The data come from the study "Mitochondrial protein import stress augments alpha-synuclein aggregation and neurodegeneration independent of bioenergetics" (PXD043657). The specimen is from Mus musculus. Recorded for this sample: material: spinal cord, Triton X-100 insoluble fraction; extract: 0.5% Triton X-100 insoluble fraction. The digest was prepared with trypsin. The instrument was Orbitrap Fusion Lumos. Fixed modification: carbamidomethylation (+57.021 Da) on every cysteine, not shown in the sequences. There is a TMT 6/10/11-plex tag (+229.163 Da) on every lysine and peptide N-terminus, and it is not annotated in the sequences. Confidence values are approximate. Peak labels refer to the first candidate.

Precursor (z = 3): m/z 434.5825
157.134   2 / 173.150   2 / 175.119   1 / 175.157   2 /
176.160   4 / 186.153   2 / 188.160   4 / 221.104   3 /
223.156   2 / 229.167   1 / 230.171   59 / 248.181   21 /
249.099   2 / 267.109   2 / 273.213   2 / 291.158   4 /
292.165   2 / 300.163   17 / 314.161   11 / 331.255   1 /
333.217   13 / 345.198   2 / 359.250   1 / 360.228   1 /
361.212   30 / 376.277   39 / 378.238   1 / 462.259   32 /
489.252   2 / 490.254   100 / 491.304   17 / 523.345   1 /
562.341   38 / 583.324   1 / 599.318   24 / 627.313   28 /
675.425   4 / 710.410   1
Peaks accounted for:
| m/z | ion |
|---|---|
| 230.171 | whole tag |
| 249.099 | int EH-H2O |
| 267.109 | int EH |
| 314.161 | b3^2 |
| 333.217 | a1 |
| 359.250 | y1-NH3 |
| 361.212 | b1 |
| 376.277 | y1 |
| 462.259 | a2 |
| 490.254 | b2 |
| 491.304 | y2 |
| 562.341 | y3 |
| 599.318 | a3 |
| 627.313 | b3 |
| 675.425 | y4 |
ID: MEHIADK
Est. probability: 0.99
Bond coverage: 6 of 6
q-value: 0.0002
Observed mass: 1300.726 Da